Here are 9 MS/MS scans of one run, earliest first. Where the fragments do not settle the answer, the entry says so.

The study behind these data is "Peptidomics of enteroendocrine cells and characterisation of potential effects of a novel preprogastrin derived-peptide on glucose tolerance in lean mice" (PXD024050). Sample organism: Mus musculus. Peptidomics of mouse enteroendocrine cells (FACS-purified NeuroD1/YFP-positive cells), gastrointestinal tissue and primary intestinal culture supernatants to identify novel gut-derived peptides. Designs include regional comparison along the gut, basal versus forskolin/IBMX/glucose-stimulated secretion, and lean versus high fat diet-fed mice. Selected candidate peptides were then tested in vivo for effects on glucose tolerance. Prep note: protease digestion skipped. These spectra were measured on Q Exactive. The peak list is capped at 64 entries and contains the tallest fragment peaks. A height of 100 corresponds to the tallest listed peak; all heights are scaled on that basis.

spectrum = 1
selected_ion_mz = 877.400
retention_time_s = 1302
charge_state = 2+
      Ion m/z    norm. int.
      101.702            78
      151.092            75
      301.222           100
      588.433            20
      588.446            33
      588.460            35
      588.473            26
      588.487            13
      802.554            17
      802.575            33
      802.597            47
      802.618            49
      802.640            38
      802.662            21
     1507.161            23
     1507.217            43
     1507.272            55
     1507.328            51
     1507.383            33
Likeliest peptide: GGRC[Carbamidomethyl]C[Carbamidomethyl]C[Carbamidomethyl]FSPDGKALAV-[Amidated] - 60%
Neutral mass: 1752.785 Da
Assignments: y3 (301.222)

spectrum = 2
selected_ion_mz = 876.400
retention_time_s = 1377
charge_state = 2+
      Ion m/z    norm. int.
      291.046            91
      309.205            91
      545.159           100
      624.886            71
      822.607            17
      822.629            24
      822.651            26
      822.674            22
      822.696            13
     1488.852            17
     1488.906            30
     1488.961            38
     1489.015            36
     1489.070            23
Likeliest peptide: SHC[Carbamidomethyl]C[Carbamidomethyl]YSSAAAGNLIIQ - 60%
Neutral mass: 1750.785 Da
Assignments: b4 (545.159)

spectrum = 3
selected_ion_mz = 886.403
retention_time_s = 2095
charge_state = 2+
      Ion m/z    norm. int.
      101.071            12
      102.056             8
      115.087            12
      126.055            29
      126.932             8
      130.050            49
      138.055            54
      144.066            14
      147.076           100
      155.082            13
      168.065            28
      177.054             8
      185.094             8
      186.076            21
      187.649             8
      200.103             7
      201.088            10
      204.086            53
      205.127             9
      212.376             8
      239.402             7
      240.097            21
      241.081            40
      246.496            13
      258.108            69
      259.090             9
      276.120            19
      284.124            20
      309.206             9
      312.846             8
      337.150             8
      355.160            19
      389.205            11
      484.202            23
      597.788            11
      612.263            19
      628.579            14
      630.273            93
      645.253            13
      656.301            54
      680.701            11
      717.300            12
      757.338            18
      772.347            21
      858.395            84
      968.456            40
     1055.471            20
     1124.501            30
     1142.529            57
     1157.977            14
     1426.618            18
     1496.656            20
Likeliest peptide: EEELDRPVSSPGEAEQ - 90%
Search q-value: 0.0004 | Neutral mass: 1770.791 Da | Order taken from the database: E3-R6, P7-V8, P11-A14
Assignments: y1 (147.076); y2 (276.120); y6 (630.273); y7 (717.300); b2 (259.090); b6 (772.347); b8 (968.456); b10 (1142.529); y1-17 (130.050); y2-18 (258.108); y6-18 (612.263); b2-18 (241.081); b10-18 (1124.501); a1 (102.056); int. PG (155.082); int. EA (201.088); int. PGE (284.124); int. PGEA (355.160); int. PGEAE (484.202); imm(Q) (101.071)

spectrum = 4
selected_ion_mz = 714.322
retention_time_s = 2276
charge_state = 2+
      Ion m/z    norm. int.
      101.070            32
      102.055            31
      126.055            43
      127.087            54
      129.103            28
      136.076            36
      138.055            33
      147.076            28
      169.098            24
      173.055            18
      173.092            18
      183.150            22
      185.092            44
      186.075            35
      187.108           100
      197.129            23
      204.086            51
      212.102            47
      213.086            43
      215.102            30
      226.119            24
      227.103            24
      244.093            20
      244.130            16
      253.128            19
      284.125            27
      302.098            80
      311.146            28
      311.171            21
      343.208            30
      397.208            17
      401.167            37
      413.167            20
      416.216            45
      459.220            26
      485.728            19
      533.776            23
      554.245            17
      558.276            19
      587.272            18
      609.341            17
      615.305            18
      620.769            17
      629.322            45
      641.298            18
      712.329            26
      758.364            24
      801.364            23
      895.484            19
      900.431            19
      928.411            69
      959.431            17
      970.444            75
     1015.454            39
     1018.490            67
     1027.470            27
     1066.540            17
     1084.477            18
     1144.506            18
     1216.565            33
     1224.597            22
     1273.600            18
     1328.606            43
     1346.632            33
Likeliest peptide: DPAEDVDVEDAPR - 90%
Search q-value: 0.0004 | Neutral mass: 1426.629 Da | Order taken from the database: D1-P2, D7-V8, E9-D10, A11-R13
Assignments: y3 (343.208); y5 (587.272); y7 (801.364); y8 (900.431); y9 (1015.454); y10 (1144.506); b2 (213.086); b3 (284.125); b4 (413.167); a2 (185.092); imm(E) (102.055)
Probable co-eluting peptide: DGEVVSEATQQQH, 2+, precursor 714.32. Ions: b2 (173.055); b3 (302.098); b4 (401.167); y5 (641.298); y6 (712.329); y8 (928.411); y9 (1027.470)

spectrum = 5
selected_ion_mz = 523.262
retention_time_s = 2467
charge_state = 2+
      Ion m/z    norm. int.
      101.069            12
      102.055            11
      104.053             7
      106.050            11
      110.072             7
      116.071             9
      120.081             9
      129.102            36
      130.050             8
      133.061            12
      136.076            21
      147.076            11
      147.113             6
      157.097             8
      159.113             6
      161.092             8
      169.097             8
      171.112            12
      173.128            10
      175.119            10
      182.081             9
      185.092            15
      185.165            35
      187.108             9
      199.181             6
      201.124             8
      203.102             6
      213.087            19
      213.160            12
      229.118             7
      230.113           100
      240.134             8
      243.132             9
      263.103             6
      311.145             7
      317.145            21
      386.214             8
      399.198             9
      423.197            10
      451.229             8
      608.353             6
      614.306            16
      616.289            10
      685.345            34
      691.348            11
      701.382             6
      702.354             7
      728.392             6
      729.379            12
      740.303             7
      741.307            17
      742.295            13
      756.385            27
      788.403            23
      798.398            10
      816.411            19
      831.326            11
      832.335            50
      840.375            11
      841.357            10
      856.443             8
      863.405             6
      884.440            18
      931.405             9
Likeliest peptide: KVDSEGISPN - 90%
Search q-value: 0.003 | Neutral mass: 1044.509 Da | Order taken from the database: K1-G6
Assignments: y1 (133.061); y2 (230.113); y3 (317.145); b6 (616.289); b7 (729.379); b8 (816.411); y2-17 (213.087); b8-18 (798.398); a7 (701.382); imm(E) (102.055)

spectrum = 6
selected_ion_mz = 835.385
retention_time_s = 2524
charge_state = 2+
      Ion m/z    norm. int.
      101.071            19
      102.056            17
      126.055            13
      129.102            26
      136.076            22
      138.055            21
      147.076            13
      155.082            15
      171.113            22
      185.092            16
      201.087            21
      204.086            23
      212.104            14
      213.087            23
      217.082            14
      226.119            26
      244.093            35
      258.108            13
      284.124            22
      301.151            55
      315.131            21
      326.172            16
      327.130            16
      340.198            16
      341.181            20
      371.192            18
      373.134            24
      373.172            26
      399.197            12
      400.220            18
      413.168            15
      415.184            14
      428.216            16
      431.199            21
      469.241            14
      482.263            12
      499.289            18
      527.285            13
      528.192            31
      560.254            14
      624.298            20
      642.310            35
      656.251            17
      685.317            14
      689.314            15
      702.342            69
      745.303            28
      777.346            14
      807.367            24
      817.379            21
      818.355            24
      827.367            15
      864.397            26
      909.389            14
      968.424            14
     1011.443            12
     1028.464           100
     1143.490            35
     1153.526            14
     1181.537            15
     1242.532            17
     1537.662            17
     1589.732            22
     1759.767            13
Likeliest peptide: LGEGAVDPNDPNKENT - 90%
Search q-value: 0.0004 | Neutral mass: 1668.755 Da | Order taken from the database: L1-G2, E3-A5, P8-D10, P11-T16
Assignments: y6 (702.342); y9 (1028.464); y10 (1143.490); b2 (171.113); b5 (428.216); b6 (527.285); b7 (642.310); b10 (968.424); y1-18 (102.056); y2-17 (217.082); y6-17 (685.317); y9-17 (1011.443); b7-18 (624.298); a5 (400.220); a6 (499.289); int. GEG (244.093); int. EGA (258.108); int. GEGA (315.131); int. DPN (327.130); int. PNK (340.198); int. PNKE (469.241)

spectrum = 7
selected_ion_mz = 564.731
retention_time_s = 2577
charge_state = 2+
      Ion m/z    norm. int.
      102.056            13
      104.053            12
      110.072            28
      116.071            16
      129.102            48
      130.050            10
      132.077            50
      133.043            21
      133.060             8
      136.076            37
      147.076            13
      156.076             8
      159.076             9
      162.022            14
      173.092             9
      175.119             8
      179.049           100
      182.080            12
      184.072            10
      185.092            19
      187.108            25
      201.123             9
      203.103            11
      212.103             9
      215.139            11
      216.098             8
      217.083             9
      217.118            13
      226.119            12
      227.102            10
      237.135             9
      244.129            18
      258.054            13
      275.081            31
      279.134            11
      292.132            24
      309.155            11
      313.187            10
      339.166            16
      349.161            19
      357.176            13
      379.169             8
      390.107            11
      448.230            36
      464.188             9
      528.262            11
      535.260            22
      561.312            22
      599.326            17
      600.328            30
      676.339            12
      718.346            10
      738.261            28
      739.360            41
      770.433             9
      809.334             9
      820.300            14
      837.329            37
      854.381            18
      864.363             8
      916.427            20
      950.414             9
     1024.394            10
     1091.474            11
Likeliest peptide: NC[Carbamidomethyl]DPNHVIC[Carbamidomethyl] - 99%
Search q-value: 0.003 | Neutral mass: 1127.447 Da | Order taken from the database: N1-C2, P4-N5
Assignments: y1 (179.049); y2 (292.132); y4 (528.262); y6 (739.360); y7 (854.381); b2 (275.081); b3 (390.107); b6 (738.261); b7 (837.329); b8 (950.414); b2-17 (258.054); b7-17 (820.300); a7 (809.334); int. PNH (349.161); int. PNHV (448.230); int. DPNH (464.188); int. PNHVI (561.312); imm(H) (110.072); imm(C(cam)) (133.043)

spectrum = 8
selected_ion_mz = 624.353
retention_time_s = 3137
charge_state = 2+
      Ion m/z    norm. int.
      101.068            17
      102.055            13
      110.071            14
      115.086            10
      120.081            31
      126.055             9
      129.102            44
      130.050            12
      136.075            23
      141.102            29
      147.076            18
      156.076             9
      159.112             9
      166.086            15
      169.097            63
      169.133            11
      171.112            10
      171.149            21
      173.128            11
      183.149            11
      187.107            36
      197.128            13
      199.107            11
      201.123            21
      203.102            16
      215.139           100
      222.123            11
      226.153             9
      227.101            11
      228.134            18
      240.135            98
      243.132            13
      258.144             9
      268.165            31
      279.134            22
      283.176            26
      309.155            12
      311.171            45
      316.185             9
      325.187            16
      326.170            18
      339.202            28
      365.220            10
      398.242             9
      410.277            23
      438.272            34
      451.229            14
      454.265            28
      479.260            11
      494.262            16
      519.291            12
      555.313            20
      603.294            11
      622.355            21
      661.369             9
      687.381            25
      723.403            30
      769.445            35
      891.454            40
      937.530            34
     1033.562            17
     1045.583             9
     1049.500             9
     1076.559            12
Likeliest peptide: APAAPAPVEKTPV - 99%
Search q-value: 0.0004 | Neutral mass: 1246.691 Da | Order taken from the database: A1-P2, P5-A6, P7-K10, P12-V13
Assignments: y2 (215.139); y3 (316.185); y7 (769.445); y9 (937.530); b2 (169.097); b3 (240.135); b4 (311.171); b6 (479.260); b11 (1033.562); y2-18 (197.128); y5-18 (555.313); b3-18 (222.123); a2 (141.102); a4 (283.176); int. APV (268.165); int. PVE (326.170); int. PAPV (365.220); int. PVEK (454.265); int. PAPVE (494.262); int. PAPVEK (622.355); imm(E) (102.055)

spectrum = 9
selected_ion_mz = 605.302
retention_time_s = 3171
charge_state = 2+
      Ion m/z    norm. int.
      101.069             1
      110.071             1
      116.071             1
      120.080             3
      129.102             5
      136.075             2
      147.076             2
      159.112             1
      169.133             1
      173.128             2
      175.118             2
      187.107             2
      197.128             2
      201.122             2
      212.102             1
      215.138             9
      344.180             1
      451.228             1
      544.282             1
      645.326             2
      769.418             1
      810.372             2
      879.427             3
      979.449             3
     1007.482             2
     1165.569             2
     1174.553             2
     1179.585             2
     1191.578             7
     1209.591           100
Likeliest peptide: SSRSFTSGPGAR - 90%
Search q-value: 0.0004 | Neutral mass: 1208.589 Da | Order taken from the database: S1-R3, S4-F5, S7-G8, P9-A11
Assignments: y1 (175.118); y6 (544.282); y7 (645.326); y9 (879.427); b8 (810.372); a2 (147.076); precursor (1209.591); imm(F) (120.080)